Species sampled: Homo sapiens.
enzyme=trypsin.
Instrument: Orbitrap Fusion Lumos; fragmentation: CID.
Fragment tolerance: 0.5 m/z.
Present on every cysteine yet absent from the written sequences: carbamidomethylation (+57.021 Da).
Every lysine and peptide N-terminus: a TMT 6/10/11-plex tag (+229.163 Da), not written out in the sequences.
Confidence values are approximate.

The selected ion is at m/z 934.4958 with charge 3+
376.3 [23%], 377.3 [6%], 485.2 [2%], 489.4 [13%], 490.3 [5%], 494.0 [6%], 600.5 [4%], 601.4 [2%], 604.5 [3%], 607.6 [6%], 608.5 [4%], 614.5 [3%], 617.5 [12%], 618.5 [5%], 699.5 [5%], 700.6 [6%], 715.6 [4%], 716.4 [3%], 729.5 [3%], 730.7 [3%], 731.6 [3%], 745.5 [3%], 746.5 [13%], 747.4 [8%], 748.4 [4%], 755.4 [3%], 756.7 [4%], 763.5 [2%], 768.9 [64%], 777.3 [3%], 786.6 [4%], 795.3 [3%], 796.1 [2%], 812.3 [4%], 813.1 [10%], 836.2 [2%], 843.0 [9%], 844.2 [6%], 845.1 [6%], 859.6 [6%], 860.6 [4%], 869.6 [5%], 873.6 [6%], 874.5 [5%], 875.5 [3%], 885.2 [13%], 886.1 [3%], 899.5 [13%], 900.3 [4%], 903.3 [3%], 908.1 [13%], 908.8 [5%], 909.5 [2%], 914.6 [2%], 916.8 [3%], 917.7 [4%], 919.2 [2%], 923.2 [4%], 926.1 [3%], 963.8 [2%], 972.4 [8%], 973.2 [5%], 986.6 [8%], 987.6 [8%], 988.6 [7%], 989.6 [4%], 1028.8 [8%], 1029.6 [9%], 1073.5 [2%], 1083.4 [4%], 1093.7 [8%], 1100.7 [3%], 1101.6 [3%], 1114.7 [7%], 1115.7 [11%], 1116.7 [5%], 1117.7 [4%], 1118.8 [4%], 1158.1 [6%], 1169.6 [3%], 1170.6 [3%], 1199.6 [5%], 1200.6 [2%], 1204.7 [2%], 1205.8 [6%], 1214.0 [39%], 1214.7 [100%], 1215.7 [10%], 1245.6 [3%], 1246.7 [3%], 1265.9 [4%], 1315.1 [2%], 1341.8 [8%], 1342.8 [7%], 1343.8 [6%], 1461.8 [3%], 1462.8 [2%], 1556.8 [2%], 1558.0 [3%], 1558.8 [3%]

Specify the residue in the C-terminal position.
It is lysine (K).

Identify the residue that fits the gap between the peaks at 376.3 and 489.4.
The gap is 113.1, which matches leucine or isoleucine (L/I), residue mass 113.1.

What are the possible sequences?
PASEMQLQVQSQQEELEQLK - very strong

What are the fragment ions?
  376.3 y_1
  489.4 y_2
  617.5 y_3
  746.5 y_4
  859.6 y_5
  614.5 b_4
  745.5 b_5
  873.6 b_6
  986.6 b_7
  1114.7 b_8
  1341.8 b_10
  1556.8 b_12
  843.0 b_13^2
  972.4 b_15^2
  1028.8 b_16^2
  1214.0 b_19^2
  600.5 y_3-NH3
  729.5 y_4-NH3
  1100.7 y_7-NH3
  377.3 y_1 M+1
  490.3 y_2 M+1
  601.4 y_3-NH3 M+1
  618.5 y_3 M+1
  860.6 y_5 M+1
  1342.8 b_10 M+1

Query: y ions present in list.
y1, y2, y3, y4 and y5.